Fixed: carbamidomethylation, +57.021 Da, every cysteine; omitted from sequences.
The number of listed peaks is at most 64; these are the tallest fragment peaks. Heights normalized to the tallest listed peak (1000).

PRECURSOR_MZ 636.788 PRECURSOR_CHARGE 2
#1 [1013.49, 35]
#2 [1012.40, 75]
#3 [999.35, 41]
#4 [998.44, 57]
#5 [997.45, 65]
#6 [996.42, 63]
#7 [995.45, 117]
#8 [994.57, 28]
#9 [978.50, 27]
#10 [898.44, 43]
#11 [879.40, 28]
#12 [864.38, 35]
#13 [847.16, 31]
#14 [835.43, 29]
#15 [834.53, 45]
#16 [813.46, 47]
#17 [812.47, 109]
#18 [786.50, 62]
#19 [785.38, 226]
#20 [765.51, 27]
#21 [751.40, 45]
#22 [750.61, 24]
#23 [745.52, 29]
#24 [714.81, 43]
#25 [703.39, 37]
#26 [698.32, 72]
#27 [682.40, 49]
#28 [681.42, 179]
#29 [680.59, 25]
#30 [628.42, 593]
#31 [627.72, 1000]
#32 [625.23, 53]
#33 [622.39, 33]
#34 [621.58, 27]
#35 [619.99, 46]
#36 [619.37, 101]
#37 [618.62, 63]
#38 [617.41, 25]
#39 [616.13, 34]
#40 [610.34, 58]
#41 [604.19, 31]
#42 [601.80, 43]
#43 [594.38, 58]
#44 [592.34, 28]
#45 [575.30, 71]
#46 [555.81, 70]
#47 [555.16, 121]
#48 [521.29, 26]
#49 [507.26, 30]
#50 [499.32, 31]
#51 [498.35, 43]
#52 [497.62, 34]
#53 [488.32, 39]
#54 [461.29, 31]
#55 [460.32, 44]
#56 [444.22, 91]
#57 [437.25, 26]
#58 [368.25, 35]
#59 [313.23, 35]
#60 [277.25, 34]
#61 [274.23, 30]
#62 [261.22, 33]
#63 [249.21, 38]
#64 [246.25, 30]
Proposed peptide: QSNMMSSFVNK
Assignment confidence: very likely
Other candidates: n/a
Modifications: none | Chemical formula: C52H85N15O18S2 | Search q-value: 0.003 | Precursor neutral mass: 1271.561 Da
Identified fragments: 261.22 y2 +NK; 507.26 y4 +FV; 594.38 y5 +S; 681.42 y6 +S; 812.47 y7 +M; 592.34 b5; 1012.40 b9; 313.23 b3-NH3; 444.22 b4-NH3; 575.30 b5-NH3; 995.45 b9-NH3; 627.72 precursor-H2O 2+; 682.40 y6 iso1; 813.46 y7 iso1; 996.42 b9-NH3 iso1; 1013.49 b9 iso1

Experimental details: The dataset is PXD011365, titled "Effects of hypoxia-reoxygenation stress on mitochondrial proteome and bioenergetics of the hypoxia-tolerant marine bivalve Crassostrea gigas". Sample: Magallana gigas. Recorded for this sample: material: gill mitochondria; extract: phosphoprotein-enriched mitochondrial proteins. Enzymatic digestion was performed using trypsin. Fragment m/z values are accurate only to about 0.5.